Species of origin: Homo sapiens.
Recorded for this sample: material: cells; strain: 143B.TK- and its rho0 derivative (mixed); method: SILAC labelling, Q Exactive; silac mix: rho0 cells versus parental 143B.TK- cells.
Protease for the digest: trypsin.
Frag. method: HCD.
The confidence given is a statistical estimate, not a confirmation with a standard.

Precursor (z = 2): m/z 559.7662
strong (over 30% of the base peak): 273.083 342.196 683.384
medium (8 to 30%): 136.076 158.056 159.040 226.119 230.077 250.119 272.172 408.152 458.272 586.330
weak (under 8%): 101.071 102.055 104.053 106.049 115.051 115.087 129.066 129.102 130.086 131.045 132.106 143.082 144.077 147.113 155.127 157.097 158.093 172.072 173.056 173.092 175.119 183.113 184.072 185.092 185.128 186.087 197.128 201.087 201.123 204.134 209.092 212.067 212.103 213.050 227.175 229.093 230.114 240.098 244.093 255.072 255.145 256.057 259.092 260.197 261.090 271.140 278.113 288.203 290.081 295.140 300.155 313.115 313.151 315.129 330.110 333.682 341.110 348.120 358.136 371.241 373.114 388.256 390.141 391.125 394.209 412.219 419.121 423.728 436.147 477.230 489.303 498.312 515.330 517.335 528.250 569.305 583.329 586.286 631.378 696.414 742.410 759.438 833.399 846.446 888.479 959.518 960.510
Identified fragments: 683.384 -> y6; 273.083 -> b2; 342.196 -> y6++; 272.172 -> y2; 136.076 -> imm(Y); 159.040 -> b1; 458.272 -> y4; 250.119 -> internal-NY-CO; 408.152 -> a3; 586.330 -> y5; 226.119 -> internal-PQ; 175.119 -> y1; 255.072 -> b2-H2O; 131.045 -> a1; 436.147 -> b3; 256.057 -> b2-NH3; 423.728 -> y7++; 846.446 -> y7; 101.071 -> imm(Q); 295.140 -> internal-PQS-H2O; 371.241 -> y3; 158.093 -> y1-NH3; 313.151 -> internal-PQS; 255.145 -> y2-NH3; 333.682 -> y6-NH3++; 419.121 -> b3-NH3; 412.219 -> internal-PQSV; 569.305 -> y5-NH3; 278.113 -> internal-NY; 197.128 -> internal-VP
Best hit: (carb)-DNYPQSVPR (confidence 0.99)
Modifications: carbamylation on the N-terminus; Formula: C47H71N15O17; Share of listed intensity explained: 62%; Backbone bonds with an ion: 8 of 8; Source protein: Unconventional myosin-Ic (MYO1C, O00159); Taxon: Homo sapiens